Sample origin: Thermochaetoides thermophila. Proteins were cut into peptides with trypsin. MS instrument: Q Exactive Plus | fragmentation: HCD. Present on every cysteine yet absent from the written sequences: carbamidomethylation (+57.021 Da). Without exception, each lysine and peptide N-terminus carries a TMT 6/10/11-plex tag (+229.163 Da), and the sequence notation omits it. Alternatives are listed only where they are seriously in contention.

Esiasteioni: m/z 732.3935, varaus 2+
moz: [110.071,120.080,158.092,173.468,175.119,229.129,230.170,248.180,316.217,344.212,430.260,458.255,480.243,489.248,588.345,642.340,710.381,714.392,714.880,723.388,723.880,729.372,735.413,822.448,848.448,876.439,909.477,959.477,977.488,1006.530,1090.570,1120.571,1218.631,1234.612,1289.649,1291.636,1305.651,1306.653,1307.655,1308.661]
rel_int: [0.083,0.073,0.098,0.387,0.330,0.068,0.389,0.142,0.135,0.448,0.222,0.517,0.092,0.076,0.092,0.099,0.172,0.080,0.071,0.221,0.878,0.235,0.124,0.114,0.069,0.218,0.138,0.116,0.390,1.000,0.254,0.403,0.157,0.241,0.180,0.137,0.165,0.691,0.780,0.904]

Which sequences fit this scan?
NNPSSFTLQAR
Probability correct: 99%

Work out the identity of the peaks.
175.119: y1 +R
588.345: y5
735.413: y6 +F
822.448: y7 +S
909.477: y8 +S
1006.530: y9 +P
1120.571: y10 +N
344.212: b1 +N
458.255: b2 +N
642.340: b4 +PS
729.372: b5 +S
876.439: b6 +F
977.488: b7 +T
1090.570: b8 +L
1218.631: b9 +Q
158.092: y1-NH3
229.129: y2-NH3
959.477: b7-H2O
316.217: a1
430.260: a2
848.448: a6
723.388: p-H2O^2
723.880: p-NH3^2
120.080: imm. F
230.170: whole tag

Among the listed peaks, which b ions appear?
b1, b2, b4, b5, b6, b7, b8 and b9.